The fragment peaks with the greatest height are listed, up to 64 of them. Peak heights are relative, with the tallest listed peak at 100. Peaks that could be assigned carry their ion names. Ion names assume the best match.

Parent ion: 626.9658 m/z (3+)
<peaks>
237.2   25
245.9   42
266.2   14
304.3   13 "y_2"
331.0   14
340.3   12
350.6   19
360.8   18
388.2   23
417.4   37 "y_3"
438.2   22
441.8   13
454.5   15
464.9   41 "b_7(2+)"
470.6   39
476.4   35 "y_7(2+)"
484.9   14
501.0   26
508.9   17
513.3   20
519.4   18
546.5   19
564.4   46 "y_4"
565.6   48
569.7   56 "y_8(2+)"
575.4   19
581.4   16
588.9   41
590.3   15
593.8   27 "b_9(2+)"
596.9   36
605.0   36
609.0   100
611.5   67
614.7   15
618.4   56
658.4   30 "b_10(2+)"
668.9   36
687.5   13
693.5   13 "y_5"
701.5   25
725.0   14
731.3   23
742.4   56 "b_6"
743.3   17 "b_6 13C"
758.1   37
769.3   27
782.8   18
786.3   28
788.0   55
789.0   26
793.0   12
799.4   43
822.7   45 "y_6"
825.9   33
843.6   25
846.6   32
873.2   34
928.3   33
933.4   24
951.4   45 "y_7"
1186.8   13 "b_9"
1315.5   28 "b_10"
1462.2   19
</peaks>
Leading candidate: QIEEELWEEEFIER (99%)
Explained intensity: 27%
Bond coverage: 7 of 13
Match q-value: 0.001
Protein: Polyadenylate-binding protein-interacting protein 2 (PAIP2, Q9BPZ3)
Position in protein: 46-59
Protein's organism: Homo sapiens
Observed mass: 1877.876 Da

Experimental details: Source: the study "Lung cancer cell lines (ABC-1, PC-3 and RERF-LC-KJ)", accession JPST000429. Sample from Homo sapiens. Sample conditions: strain: RERF-LC-KJ; material: cells; health: lung adenocarcinoma. The digesting enzyme was trypsin. MS2 spectra: CID, acquired on LTQ Orbitrap. Fragment m/z values are accurate only to about 0.5.